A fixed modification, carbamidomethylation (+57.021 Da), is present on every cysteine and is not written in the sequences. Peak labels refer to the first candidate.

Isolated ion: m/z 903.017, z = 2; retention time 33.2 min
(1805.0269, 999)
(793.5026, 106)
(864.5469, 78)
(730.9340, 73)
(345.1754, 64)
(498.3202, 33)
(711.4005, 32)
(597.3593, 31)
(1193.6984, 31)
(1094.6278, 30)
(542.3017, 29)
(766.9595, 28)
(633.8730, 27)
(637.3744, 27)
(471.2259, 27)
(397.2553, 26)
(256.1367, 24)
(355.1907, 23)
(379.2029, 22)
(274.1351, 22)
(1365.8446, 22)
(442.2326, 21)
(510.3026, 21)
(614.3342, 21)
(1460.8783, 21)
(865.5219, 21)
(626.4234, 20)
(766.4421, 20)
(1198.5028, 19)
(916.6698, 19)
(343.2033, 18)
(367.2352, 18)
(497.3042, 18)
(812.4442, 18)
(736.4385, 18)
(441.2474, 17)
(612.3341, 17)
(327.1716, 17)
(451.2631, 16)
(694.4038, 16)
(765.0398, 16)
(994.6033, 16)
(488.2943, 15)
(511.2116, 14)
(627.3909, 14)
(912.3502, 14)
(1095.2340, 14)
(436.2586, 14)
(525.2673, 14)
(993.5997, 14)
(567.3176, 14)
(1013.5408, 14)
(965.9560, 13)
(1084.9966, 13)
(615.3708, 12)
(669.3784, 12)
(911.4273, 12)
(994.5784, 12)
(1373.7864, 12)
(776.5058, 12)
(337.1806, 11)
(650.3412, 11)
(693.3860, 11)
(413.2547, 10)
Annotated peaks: 274.1351 b3 | 327.1716 b4-H2O | 345.1754 b4 | 367.2352 internal-VAPV | 442.2326 b5 | 488.2943 y9-H2O++ | 497.3042 y9++ | 597.3593 y11++ | 612.3341 b7 | 693.3860 b8-H2O | 711.4005 b8 | 730.9340 y14++ | 766.4421 y15++ | 793.5026 y7 | 812.4442 b9 | 864.5469 y8 | 993.5997 y9 | 994.6033 y9 iso1 | 1094.6278 y10 | 1193.6984 y11 | 1460.8783 y14 | 1805.0269 parent
Match: SSVAPVAVTEAPAKPRPK (90%)
Chemical formula: C80H137N23O24; Calculated monoisotopic mass: 1804.0207 Da; Matched intensity: 69%; Bond coverage: 8 of 17; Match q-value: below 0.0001; Protein: GTP pyrophosphokinase rsh (spoT, A0A0H3C9W6); Location: 2-19; Organism: Caulobacter vibrioides; Observed mass: 1804.019 Da

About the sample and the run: This sample is of Caulobacter vibrioides NA1000 origin. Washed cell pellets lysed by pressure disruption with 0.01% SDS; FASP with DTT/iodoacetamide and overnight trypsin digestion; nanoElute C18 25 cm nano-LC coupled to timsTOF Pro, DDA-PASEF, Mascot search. Digestion enzyme: trypsin. The peptides were measured on timsTOF Pro.